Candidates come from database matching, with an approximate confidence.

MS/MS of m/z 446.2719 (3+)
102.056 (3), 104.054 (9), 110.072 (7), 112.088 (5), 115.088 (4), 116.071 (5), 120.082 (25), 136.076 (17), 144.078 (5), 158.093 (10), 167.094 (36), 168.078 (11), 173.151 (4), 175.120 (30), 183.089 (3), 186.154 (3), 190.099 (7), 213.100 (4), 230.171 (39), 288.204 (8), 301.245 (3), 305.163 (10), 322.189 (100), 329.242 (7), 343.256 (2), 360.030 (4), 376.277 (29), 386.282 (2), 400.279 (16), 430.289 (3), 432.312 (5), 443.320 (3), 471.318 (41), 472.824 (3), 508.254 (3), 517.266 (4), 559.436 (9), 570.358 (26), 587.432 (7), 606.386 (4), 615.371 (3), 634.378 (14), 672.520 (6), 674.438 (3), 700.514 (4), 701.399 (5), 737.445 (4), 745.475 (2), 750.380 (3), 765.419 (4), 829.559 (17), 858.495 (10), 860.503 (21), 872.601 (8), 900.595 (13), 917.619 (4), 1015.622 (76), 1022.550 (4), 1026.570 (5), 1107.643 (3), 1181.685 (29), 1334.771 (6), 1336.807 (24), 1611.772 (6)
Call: [TMT6plex]-K[TMT6plex]IEADFR (confidence 99%)
Precursor mass error: +1.7 ppm | Matched intensity: 50% | Backbone bonds with an ion: 6 of 6 | From protein: Aerobic-type carbon monoxide dehydrogenase homolog, large subunit (coxL2, Q0KDS2) | Position in protein: 352-358 | Species: Cupriavidus necator | Measured neutral mass: 1335.794 Da
Peaks accounted for:
ion	m/z
y1	175.120
y2	322.189
y4	508.254
y6	750.380
b1	587.432
b2	700.514
b3	829.559
b4	900.595
b5	1015.622
y1-NH3	158.093
y2-NH3	305.163
a1	559.436
a2	672.520
a4	872.601
parent	1336.807
immonium E	102.056
immonium R-NH3	112.088
immonium F	120.082
cleaved tag	230.171

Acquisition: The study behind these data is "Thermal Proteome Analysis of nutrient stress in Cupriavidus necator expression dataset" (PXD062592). Sample: Cupriavidus necator H16. Sample details: strain: H16; material: cells. The sample was digested using trypsin. Data acquired on Q Exactive. Multiply charged fragments may be listed at their singly charged m/z, since the data were charge-deconvoluted.